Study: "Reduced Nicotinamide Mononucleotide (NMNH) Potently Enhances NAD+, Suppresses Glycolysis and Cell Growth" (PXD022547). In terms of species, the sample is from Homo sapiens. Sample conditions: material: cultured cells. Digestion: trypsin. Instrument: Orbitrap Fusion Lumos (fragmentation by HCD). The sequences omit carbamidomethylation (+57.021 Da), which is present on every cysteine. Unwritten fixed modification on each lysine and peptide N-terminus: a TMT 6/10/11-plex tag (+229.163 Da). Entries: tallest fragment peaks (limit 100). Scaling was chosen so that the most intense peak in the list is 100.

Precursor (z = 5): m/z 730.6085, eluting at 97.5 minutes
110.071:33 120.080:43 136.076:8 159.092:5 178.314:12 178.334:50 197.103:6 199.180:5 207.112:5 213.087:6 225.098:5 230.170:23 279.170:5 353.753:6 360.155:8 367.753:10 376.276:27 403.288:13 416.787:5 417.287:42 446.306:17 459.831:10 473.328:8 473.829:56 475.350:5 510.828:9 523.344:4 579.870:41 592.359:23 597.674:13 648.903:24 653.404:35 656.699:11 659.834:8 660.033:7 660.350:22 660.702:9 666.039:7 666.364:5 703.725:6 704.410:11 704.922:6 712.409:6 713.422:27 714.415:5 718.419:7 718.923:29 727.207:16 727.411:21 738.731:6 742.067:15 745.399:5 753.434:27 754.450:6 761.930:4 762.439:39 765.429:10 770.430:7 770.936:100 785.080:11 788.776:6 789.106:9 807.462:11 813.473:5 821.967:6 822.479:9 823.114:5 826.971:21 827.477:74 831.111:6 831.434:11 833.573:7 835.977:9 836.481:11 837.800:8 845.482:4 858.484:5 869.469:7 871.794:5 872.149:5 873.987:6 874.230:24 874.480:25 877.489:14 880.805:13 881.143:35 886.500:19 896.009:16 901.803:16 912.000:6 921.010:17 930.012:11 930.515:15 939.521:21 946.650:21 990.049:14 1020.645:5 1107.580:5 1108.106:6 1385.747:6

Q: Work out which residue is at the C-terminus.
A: That is lysine (K).

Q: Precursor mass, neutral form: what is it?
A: 3648.006 Da. Working: subtract the proton mass 1.00728 from the m/z, then multiply by 5.

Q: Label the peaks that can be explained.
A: 376.276 = y1 | 446.306 = y4++ | 1020.645 = y5 | 510.828 = y5++ | 592.359 = y6++ | 648.903 = y7++ | 713.422 = y8++ | 770.936 = y9++ | 827.477 = y10++ | 896.009 = y11++ | 597.674 = y11+++ | 939.521 = y12++ | 990.049 = y13++ | 831.111 = y17+++ | 901.803 = y19+++ | 367.753 = b2++ | 833.573 = b3 | 417.287 = b3++ | 946.650 = b4 | 473.829 = b4++ | 579.870 = b6++ | 653.404 = b7++ | 718.923 = b8++ | 762.439 = b9++ | 835.977 = b10++ | 886.500 = b11++ | 930.012 = b12++ | 703.725 = b14+++ | 742.067 = b15+++ | 785.080 = b16+++ | 704.410 = y8-H2O++ | 761.930 = y9-H2O++ | 930.515 = y12-H2O++ | 753.434 = b9-H2O++ | 826.971 = b10-H2O++ | 877.489 = b11-H2O++ | 921.010 = b12-H2O++ | 727.207 = p-NH3^5 | 197.103 = int. SH-CO | 213.087 = int. PD | 225.098 = int. SH | 360.155 = int. PDF | 110.071 = imm(H) | 120.080 = imm(F) | 136.076 = imm(Y) | 230.170 = cleaved tag | 727.411 = p-NH3^5 isotope | 836.481 = b10++ isotope

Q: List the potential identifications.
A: KFVIPDFMSFTSHIDELYESAKK
Confidence: 99%

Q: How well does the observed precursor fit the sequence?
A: Referenced to the computed m/z of 730.6090, the error is -0.6 ppm.